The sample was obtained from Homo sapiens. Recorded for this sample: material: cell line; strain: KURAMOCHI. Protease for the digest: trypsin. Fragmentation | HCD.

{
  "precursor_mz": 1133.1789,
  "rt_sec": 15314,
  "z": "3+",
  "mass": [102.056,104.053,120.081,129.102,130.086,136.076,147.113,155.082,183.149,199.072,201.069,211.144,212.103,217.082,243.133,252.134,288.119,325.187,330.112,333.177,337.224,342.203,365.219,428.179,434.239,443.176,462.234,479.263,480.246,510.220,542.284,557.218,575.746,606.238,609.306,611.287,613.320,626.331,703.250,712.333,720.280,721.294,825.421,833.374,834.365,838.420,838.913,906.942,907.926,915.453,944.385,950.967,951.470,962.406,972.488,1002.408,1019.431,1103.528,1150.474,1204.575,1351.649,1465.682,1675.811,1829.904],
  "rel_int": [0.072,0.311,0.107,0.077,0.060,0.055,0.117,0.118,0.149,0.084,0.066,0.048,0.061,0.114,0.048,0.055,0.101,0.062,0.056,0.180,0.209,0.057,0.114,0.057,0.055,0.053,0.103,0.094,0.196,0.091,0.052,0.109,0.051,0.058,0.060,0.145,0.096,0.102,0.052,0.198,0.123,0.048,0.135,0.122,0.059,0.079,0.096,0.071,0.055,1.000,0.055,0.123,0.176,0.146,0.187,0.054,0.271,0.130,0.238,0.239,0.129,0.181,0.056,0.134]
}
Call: NPTDEYLEGMMSEAPGPINFTMFLTMFGEK
Estimated probability: 99%
Runners-up: n/a
Mods: none | Calculated monoisotopic mass: 3396.5063 Da | Share of listed intensity explained: 86% | Bonds covered: 22 of 29 | Source protein: Myosin regulatory light polypeptide 9 (MYL9, P24844) | Protein's organism: Homo sapiens | Precursor neutral mass: 3396.515 Da | Order taken from the database: N1-P2, T3-D4, M11-E13, P15-G16, P17-I18, G28-E29
Labelled peaks: 102.056 [imm. E], 104.053 [imm. M], 120.081 [imm. F], 129.102 [y(1)-H2O], 130.086 [y(1)-NH3], 136.076 [imm. Y], 147.113 [y(1)], 155.082 [int(PG)], 183.149 [int(PI-CO)], 199.072 [int(TD-H2O)], 211.144 [int(PI)], 212.103 [b(2)], 217.082 [int(TD)], 243.133 [int(LE)], 252.134 [int(PGP)], 288.119 [int(SEA)], 325.187 [int(PIN)], 333.177 [y(3)], 365.219 [int(PGPI)], 428.179 [b(4)], 443.176 [int(PTDE)], 462.234 [y(4)-H2O], 479.263 [int(PGPIN)], 480.246 [y(4)], 557.218 [b(5)], 606.238 [int(PTDEY)], 611.287 [y(5)], 626.331 [int(PGPINF)], 703.250 [b(6)-NH3], 712.333 [y(6)], 720.280 [b(6)], 825.421 [y(7)], 833.374 [b(7)], 838.420 [y(14)^2+], 906.942 [y(16)-NH3^2+], 915.453 [y(16)^2+], 950.967 [y(17)^2+], 951.470 [y(17)^2+ 13C], 962.406 [b(8)], 972.488 [y(8)], 1002.408 [b(9)-NH3], 1019.431 [b(9)], 1103.528 [y(9)], 1150.474 [b(10)], 1204.575 [y(10)], 1351.649 [y(11)], 1465.682 [y(12)], 1675.811 [y(14)], 1829.904 [y(16)]